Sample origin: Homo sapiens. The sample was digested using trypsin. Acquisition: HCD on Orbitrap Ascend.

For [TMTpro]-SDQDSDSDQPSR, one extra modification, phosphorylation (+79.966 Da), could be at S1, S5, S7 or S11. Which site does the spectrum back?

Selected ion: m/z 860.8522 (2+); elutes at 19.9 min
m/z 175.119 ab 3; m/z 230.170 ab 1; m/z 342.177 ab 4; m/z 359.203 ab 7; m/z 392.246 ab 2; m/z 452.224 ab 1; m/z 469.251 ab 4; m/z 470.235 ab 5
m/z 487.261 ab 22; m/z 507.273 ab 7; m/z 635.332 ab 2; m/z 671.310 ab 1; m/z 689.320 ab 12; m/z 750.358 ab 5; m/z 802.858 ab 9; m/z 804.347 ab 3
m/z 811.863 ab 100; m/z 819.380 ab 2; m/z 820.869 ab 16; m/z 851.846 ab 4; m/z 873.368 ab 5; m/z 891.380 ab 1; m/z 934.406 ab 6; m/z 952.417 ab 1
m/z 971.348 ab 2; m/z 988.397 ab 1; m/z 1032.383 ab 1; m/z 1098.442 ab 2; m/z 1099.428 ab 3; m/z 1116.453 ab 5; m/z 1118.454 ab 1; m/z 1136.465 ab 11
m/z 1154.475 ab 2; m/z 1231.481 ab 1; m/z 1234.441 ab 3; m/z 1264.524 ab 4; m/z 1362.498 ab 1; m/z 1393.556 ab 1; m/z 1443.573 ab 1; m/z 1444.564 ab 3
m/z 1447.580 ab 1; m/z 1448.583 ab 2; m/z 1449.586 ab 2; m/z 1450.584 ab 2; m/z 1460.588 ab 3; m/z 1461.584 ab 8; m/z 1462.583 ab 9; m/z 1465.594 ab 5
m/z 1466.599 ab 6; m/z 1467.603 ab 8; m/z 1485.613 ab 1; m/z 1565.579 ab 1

Putting the modification on S5 matches y6 at 689.320, y7 at 804.347 and b6 at 1032.383; putting it on S7 does not. Agreement with b1 at 392.246, b2 at 507.273 and b4 at 750.358 is found for S5 but not for S1. y3 at 359.203, y4 at 487.261 and y6 at 689.320: consistent with S5, not with S11. It sits on S5: [TMTpro]-SDQDS[Phospho]DSDQPSR.

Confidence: very strong, 99%
Annotation:
y1	175.119
y3-NH3	342.177
y3	359.203
b1	392.246
y4-H2O	469.251
y4-NH3	470.235
y4	487.261
b2	507.273
b3	635.332
y6-H2O	671.310
y6	689.320
b4	750.358
y7	804.347
p-H3PO4^2	811.863
b5-H3PO4	819.380
p-H2O^2	851.846
y8-H3PO4	873.368
b6-H3PO4	934.406
y8	971.348
y9-H3PO4	988.397
b6	1032.383
y10-H3PO4	1116.453
b8-H3PO4	1136.465
y11-H3PO4	1231.481
b8	1234.441
b9-H3PO4	1264.524
b9	1362.498